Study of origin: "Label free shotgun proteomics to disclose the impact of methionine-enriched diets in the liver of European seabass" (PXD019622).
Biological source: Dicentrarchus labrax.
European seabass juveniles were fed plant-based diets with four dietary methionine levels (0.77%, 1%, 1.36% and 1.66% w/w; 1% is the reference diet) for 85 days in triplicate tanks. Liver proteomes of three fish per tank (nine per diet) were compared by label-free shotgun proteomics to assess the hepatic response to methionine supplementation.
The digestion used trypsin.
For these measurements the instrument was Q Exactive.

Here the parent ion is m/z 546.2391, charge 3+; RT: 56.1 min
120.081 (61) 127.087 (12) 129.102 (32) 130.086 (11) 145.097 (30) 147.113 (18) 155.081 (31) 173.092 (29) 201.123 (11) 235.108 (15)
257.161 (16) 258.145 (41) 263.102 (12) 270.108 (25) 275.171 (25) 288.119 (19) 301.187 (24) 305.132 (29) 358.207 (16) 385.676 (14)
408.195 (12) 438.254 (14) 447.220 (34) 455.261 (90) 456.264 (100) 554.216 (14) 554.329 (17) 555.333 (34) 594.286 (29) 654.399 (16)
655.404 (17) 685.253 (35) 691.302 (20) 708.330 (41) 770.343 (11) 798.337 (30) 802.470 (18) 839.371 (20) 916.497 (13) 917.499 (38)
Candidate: ANAHC[Carbamidomethyl]MLMNFGDQK
Reliability: 99%
Monoisotopic mass: 1635.6956 Da
Bonds covered: 8 of 13
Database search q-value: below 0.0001
Peak labels:
mz,ion
120.08,imm F
129.10,y1-H2O
130.09,y1-NH3
147.11,y1
257.16,y2-H2O
258.15,y2-NH3
275.17,y2
447.22,y4
554.22,b5
594.29,y5
685.25,b6
691.30,y6-NH3
708.33,y6
770.34,a7
798.34,b7
839.37,y7